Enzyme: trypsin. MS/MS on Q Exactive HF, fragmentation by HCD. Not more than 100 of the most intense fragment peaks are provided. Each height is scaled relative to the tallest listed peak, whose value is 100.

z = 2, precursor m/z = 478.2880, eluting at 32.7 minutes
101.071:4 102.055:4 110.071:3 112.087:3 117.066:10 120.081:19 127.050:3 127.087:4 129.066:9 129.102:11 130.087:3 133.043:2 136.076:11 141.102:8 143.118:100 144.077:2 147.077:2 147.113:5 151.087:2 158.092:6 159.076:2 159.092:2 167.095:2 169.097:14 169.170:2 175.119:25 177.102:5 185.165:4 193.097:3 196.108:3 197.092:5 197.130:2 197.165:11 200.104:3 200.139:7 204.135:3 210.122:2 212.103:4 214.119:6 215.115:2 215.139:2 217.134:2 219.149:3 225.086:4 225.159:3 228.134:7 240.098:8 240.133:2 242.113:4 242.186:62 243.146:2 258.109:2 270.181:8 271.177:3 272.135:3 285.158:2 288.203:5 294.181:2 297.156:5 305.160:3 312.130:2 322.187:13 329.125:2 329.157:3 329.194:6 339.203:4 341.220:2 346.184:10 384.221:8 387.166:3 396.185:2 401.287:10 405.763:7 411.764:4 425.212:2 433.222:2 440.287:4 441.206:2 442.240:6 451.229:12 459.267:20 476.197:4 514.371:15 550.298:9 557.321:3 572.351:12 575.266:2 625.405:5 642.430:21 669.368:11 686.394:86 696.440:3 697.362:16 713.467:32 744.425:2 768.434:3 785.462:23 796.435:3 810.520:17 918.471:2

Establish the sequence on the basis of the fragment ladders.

The neutral mass is 954.561 Da for the 2+ precursor at m/z 478.2880.

The y series is read from the C-terminus and starts from water plus a proton (19.018):
y1 175.119: +156.101 = R
y3 346.184: +171.065 = a mass that would fit G + N
y4 459.267: +113.083 = L/I
y5 572.351: +113.084 = L/I
y6 686.394: +114.043 = N
y7 785.462: +99.068 = V
From the final y ion to the whole peptide (MH+): 170.11 = L/I with the terminal +57.02

The b ions, taken from the N-terminus, build up from a proton (1.007):
b2 270.181: +269.174 = a mass that would fit L/I + R
b3 384.221: +114.040 = N

Result: (cam)-LVNLL<gap 171.065>R, incomplete where a mass is shown. Mass does not tell L from I, so L stands for either.

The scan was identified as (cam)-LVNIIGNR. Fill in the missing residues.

GN weighs 171.064, for the gap of 171.065.
Its calculated mass is 954.561 Da, and the precursor gives 954.561.

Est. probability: 90%
Ions assigned: 175.119 [y1 +R] | 346.184 [y3 +GN] | 459.267 [y4 +I] | 572.351 [y5 +I] | 686.394 [y6 +N] | 785.462 [y7 +V] | 270.181 [b2 +(cam)-LV] | 384.221 [b3 +N] | 158.092 [y1-NH3] | 272.135 [y2-NH3] | 329.157 [y3-NH3] | 442.240 [y4-NH3] | 669.368 [y6-NH3] | 768.434 [y7-NH3] | 143.118 [a1] | 242.186 [a2] | 200.139 [internal-NI-CO] | 214.119 [internal-VN] | 228.134 [internal-NI] | 285.158 [internal-IGN] | 341.220 [internal-NII] | 440.287 [internal-VNII] | 112.087 [imm R-NH3]